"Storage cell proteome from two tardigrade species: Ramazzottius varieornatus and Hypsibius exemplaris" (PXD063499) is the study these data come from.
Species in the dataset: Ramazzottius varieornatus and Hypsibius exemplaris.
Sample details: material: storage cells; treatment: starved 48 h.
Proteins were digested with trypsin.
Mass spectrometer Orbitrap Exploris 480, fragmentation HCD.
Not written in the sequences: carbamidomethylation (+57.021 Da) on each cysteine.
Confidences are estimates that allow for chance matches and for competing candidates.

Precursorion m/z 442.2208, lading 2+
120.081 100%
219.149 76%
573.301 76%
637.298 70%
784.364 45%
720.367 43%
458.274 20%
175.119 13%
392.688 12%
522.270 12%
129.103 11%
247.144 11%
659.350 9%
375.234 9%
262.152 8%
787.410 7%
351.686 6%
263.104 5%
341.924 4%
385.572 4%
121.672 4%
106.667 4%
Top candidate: VFDM(+15.99)ISR [0.99]
Calculated mass: 882.4269 Da
Share of listed intensity explained: 91%
Bonds covered: 6 of 6
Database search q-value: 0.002
Protein match: Eukaryotic initiation factor 4A (BV898_08459, A0A1W0WQU6)
Position in protein: 166-172
Precursor neutral mass: 882.427 Da
Fragment ions: 120.081 = imm. F, 219.149 = a_2, 573.301 = y_5-CH4SO, 637.298 = y_5, 784.364 = y_6, 720.367 = y_6-CH4SO, 458.274 = y_4-CH4SO, 175.119 = y_1, 392.688 = y_6++, 522.270 = y_4, 247.144 = b_2, 375.234 = y_3, 262.152 = y_2, 263.104 = internal-FD